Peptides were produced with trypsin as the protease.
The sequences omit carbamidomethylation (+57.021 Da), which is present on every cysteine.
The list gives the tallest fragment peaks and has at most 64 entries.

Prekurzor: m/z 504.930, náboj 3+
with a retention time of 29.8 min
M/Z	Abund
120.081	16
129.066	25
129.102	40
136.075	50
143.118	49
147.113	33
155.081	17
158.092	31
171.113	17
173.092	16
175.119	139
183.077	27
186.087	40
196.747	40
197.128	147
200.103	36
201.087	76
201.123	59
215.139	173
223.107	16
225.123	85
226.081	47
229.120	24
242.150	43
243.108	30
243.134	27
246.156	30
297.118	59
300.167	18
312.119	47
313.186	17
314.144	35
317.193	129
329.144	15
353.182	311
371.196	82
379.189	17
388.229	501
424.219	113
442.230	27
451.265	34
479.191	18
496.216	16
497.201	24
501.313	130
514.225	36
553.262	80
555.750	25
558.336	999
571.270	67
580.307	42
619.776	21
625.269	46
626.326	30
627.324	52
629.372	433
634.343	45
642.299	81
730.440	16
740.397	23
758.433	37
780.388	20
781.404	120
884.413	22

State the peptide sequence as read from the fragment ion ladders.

The precursor is at m/z 504.930, its charge is 3+, and its neutral mass is 1511.768 Da.

y series, C-terminal end first, starting from the mass of water plus a proton (19.018):
y1 175.119: +156.101 = R
y2 246.156: +71.037 = A
y3 317.193: +71.037 = A
y4 388.229: +71.036 = A
y5 501.313: +113.084 = L/I
y6 558.336: +57.023 = G
y7 629.372: +71.036 = A
Final y -> MH+: 883.40 = a gap (residues unknown)

b series, read from the N-terminus, starting from a proton (1.007):
b2 243.134: +242.127 = perhaps E + L/I, or K + N (order unknown)
b3 371.196: +128.062 = Q
b4 442.230: +71.034 = A
b5 571.270: +129.040 = E
b? 884.413: +313.143 = a gap (residues unknown)

These singly charged ions give only part of the sequence: [gap 242.127]QAE[gap 313.143]AGLAAAR. L stands for leucine or isoleucine, which have the same mass.

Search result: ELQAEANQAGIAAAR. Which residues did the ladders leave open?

EL weighs 242.127, for the gap of 242.127.
ANQ weighs 313.139, for the gap of 313.143.
Total: 1511.769 Da calculated, 1511.768 Da from the precursor.

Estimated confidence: confident, 99%
Assignments:
ion	m/z
y6	558.34
y4	388.23
y7	629.37
b3-H2O	353.18
a2	215.14
y1	175.12
y5	501.31
y3	317.19
b4-H2O	424.22
b2-H2O	225.12
b3	371.20
b5-H2O	553.26
AE internal	201.09
b5	571.27
GI-CO internal	143.12
LQ internal	242.15
AN internal	186.09
QA internal	200.10
ANQ internal	314.14
y1-NH3	158.09
y2	246.16
NQ internal	243.11
b4	442.23
AE-H2O internal	183.08
b2	243.13
AG internal	129.07
b8	884.41
y3-NH3	300.17
LQA internal	313.19
GI internal	171.11
AE-CO internal	173.09
QAE internal	329.14